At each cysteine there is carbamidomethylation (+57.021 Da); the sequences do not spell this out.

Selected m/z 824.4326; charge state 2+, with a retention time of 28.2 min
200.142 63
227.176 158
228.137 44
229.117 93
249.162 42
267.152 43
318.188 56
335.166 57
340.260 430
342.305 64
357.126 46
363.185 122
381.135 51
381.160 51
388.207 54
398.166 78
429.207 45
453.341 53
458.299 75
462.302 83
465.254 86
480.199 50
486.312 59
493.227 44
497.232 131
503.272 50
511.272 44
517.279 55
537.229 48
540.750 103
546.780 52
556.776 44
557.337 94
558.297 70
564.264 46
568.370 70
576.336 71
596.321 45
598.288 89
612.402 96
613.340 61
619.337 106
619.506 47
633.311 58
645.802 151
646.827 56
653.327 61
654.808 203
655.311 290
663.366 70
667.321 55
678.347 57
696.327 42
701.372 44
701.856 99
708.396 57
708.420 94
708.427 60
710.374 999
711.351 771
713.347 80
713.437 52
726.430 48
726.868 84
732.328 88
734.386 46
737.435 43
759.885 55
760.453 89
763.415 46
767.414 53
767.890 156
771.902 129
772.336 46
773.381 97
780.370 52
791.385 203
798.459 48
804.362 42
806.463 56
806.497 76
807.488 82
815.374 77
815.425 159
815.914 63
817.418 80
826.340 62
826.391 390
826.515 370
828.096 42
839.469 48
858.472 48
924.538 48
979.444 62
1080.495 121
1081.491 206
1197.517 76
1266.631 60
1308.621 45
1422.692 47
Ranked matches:
- LILIDTGMGDKQSEK, very strong
Calculated mass: 1646.8549 Da; Matched intensity: 36%; Neutral mass: 1646.851 Da
Fragment matches: 711.35 -> y13²⁺; 340.26 -> b3; 655.31 -> y12²⁺+i; 654.81 -> y12²⁺; 791.39 -> y7; 815.43 -> precursor-H2O²⁺; 227.18 -> b2; 767.89 -> y14²⁺; 645.80 -> y12-H2O²⁺; 363.19 -> y3; 1080.50 -> y10; 619.34 -> y5; 540.75 -> y10²⁺; 773.38 -> y7-H2O; 568.37 -> b5; 815.91 -> precursor-NH3²⁺; 979.44 -> y9; 708.43 -> b7-H2O; 678.35 -> b13-NH3²⁺; 453.34 -> b4; 726.43 -> b7; 839.47 -> b8-H2O; 429.21 -> GDKQ internal; 1308.62 -> y12

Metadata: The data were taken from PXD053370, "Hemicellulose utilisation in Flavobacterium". Source organism: Flavobacterium sp. F52. Whole-cell proteomics of Flavobacterium strains grown on xyloglucan versus glucose as sole carbon source to identify the machinery for xyloglucan utilisation. Triplicate cultures were compared by label-free quantification, revealing an induced polysaccharide utilisation locus (XyGUL). Experimental condition: strain: DSM2064 (UW101); material: whole cells; medium: minimal A medium with xyloglucan. The digest was prepared with trypsin. Note that the instrument was Orbitrap Fusion.